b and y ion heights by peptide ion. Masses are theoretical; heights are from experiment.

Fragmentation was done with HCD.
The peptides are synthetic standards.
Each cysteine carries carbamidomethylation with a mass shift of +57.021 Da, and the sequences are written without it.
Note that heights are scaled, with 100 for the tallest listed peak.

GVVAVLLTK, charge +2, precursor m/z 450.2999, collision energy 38
147.11 33 y1
157.10 67 b2
248.16 100 y2
256.17 26 b3
327.20 8 b4
361.24 63 y3
474.33 52 y4
573.40 45 y5
644.43 72 y6
743.50 28 y7

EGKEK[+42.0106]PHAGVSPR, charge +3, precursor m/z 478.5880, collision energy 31
175.12 5 y1
187.07 2 b2
272.17 4 y2
315.17 2 b3
359.20 13 y3
362.20 30 y7^2
410.72 52 y8^2
424.72 7 b7^2
444.21 2 b4
458.27 9 y4
460.24 2 b8^2
495.78 26 y9^2
515.29 87 y5
560.30 29 y10^2
586.33 100 y6
614.31 4 b5
624.35 9 y11^2
630.32 2 b12^2
652.86 9 y12^2
723.39 13 y7
820.44 27 y8

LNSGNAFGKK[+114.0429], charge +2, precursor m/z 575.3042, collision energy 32
228.13 62 b2
261.16 53 y1
315.17 14 b3
372.19 9 b4
389.25 39 y2
446.27 78 y3
593.34 85 y4
664.38 41 y5
778.42 26 y6
835.44 39 y7
922.47 100 y8
1036.52 35 y9

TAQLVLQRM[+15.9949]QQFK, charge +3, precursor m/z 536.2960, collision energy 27
147.11 2 y1
173.09 26 b2
294.18 3 y2
301.15 9 b3
414.23 3 b4
427.22 2 y6^2
491.25 11 y7^2
513.30 1 b5
547.79 21 y8^2
597.33 36 y9^2
653.87 62 y10^2
717.90 100 y11^2
753.42 17 y12^2